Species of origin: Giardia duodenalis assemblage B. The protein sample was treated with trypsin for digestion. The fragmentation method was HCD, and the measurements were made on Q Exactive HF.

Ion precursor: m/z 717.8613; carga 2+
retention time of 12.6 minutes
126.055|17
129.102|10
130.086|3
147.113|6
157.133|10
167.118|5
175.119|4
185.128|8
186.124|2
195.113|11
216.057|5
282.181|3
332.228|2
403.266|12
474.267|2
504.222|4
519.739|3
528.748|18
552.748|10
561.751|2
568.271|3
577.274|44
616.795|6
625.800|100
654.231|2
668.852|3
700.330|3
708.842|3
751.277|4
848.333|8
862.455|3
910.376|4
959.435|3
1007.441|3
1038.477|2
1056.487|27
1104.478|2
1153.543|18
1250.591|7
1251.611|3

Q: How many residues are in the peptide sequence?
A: 14 amino acid residues.

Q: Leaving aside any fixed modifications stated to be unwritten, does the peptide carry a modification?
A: Yes, as follows: carbamidomethylation on C8.

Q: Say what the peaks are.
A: 129.102 (y1-18); 130.086 (y1-17); 147.113 (y1); 157.133 (a2); 167.118 (b2-18); 185.128 (b2); 186.124 (internal GK); 195.113 (internal PP); 282.181 (b3); 332.228 (y3); 403.266 (y4); 519.739 (y10-18(2+)); 528.748 (y10(2+)); 568.271 (y11-18(2+)); 577.274 (y11(2+)); 616.795 (y12-18(2+)); 625.800 (y12(2+)); 654.231 (internal PGSC(+57.02)HD); 959.435 (y9); 1038.477 (y10-18); 1056.487 (y10); 1153.543 (y11); 1250.591 (y12)

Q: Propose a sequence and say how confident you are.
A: ALPPPGSC(+57.02)HDAGKK
Estimated probability: 99%

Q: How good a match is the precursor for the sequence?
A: Against the calculated m/z of 717.8615, the error is -0.3 ppm.

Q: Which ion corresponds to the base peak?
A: For m/z 625.800, the assignment is y12(2+): the last 12 residues (PPPGSCHDAGKK), charge 2+.